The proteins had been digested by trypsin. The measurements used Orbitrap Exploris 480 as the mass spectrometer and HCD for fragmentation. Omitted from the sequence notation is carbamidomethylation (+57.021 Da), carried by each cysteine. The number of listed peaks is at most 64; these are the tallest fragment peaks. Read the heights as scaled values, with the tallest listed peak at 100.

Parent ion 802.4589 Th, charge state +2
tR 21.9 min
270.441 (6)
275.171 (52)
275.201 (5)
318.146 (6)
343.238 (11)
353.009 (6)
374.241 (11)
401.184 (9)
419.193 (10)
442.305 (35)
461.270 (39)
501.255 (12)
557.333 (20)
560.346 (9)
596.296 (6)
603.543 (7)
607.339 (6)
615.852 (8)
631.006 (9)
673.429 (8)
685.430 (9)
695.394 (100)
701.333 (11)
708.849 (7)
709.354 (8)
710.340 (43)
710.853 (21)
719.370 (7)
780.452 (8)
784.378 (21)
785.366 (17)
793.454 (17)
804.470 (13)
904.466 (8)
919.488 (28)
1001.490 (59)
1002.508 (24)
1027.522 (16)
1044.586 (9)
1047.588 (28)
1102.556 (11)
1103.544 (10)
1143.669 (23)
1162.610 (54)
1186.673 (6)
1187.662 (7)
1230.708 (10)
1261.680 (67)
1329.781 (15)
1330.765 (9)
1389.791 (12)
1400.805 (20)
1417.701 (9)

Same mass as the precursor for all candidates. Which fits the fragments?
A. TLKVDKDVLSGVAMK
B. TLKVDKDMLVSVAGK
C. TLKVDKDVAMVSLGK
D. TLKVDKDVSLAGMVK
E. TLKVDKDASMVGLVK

Answer B: TLKVDKDMLVSVAGK. Series b and y, matched ions: 11 for A, 19 for B, 12 for C, 11 for D and 11 for E.

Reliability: 0.99
Ions assigned: y(3) = 275.171, b(3) = 343.238, y(4) = 374.241, b(4) = 442.305, y(5) = 461.270, b(5) = 557.333, y(6) = 560.346, b(11)-NH3^2+ = 607.339, b(11)^2+ = 615.852, y(7) = 673.429, b(6) = 685.430, y(13)^2+ = 695.394, parent-H2O^2+ = 793.454, y(8) = 804.470, y(9) = 919.488, b(9) = 1044.586, y(10) = 1047.588, b(10) = 1143.669, y(11) = 1162.610, y(12) = 1261.680, y(13) = 1389.791, b(13) = 1400.805